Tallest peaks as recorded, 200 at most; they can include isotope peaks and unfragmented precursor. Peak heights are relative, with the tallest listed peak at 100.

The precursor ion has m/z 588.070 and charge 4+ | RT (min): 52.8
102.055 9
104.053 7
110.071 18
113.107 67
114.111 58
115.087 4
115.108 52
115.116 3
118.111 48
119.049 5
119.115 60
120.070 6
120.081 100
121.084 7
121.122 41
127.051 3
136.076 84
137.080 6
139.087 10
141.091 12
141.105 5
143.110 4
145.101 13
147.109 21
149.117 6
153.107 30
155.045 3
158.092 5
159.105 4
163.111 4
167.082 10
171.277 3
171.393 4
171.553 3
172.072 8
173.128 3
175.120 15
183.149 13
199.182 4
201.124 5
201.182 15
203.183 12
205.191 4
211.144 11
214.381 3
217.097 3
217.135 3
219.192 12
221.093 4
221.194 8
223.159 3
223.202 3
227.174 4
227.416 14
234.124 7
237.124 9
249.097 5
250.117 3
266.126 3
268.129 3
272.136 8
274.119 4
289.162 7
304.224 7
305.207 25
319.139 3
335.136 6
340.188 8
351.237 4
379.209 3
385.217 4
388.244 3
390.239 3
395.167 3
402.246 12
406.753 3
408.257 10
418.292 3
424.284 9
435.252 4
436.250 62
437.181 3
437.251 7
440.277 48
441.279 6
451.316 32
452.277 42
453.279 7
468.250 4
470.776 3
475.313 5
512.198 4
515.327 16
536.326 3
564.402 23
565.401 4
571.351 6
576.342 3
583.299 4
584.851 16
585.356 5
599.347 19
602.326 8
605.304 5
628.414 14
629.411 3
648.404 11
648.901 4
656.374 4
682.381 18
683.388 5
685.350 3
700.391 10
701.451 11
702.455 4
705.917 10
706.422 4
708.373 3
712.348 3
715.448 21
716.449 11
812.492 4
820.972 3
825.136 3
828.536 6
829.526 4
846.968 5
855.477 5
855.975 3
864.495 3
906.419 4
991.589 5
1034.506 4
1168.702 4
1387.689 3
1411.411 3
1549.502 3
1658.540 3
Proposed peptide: [iTRAQ8plex]-FFTYGNFPLEQHLK[iTRAQ8plex] (90%)
Modifications: an iTRAQ 8-plex tag on the N-terminus and an iTRAQ 8-plex tag on K14
Calculated mass: 2348.2779 Da
Bonds covered: 10 of 13
Assigned peaks: 102.055: imm(E) | 110.071: imm(H) | 113.107: reporter | 114.111: reporter | 115.108: reporter | 115.116: reporter | 118.111: reporter | 119.115: reporter | 121.122: reporter | 136.076: imm(Y) | 137.080: imm(Y) 13C | 319.139: internal-GNF | 335.136: internal-YGN | 340.188: internal-PLE | 351.237: y3 2+ | 379.209: internal-QHL | 390.239: y7 3+ | 395.167: internal-EQH | 406.753: y4-NH3 2+ | 424.284: a1 | 451.316: y1 | 452.277: b1 | 453.279: b1 13C | 470.776: y5-H2O 2+ | 536.326: y6 2+ | 564.402: y2 | 565.401: y2 13C | 571.351: a2 | 576.342: y7-NH3 2+ | 584.851: y7 2+ | 585.356: y7 2+ 13C | 599.347: b2 | 605.304: internal-PLEQH | 682.381: b3-H2O | 683.388: b3-H2O 13C | 700.391: b3 | 701.451: y3 | 702.455: y3 13C | 812.492: y4-NH3 | 829.526: y4 | 1034.506: b6 | 1168.702: y7

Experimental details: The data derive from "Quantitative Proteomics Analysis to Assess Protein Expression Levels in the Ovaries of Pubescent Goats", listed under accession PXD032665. Biological source: Capra hircus. Experimental condition: strain: Anhui white goat; material: ovary; itraq mix: prepubertal and pubertal ovaries. Enzymatic digestion was performed using trypsin. MS used: Q Exactive HF.